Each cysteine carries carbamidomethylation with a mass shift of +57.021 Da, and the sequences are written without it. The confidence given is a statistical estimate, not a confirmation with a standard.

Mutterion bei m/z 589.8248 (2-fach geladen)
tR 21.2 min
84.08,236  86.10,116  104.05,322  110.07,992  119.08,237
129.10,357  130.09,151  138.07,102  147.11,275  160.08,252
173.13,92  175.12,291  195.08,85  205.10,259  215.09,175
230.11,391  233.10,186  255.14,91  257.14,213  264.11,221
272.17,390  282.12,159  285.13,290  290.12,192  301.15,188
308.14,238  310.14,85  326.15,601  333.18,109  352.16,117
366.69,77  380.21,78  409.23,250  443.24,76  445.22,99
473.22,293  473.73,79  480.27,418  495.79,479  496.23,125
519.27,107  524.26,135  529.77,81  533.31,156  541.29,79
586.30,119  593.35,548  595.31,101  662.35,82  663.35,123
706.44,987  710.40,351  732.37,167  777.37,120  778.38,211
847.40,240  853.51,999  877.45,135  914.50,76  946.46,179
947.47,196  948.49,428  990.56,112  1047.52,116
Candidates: {"STHFLLAHPR": 0.99}
Mods: none
Chemical formula: C54H83N17O13
From protein: Nucleotide-binding protein (FRAAL6506, Q0RBQ5)
Location: 347-356
Assignments:
- 175.12: y1
- 272.17: y2
- 409.23: y3
- 480.27: y4
- 593.35: y5
- 706.44: y6
- 853.51: y7
- 990.56: y8
- 495.79: y8(2+)
- 326.15: b3
- 473.22: b4
- 586.30: b5
- 255.14: y2-17
- 308.14: b3-18
- 445.22: a4
- 257.14: internal-HF-28
- 285.13: internal-HF
- 86.10: imm. L/I
- 110.07: imm. H

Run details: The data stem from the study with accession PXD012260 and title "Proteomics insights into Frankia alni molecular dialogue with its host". The sample was taken from Frankia alni ACN14a. Sample details: strain: ACN14a. Proteolysis was carried out with trypsin. The instrument in this experiment was Q Exactive.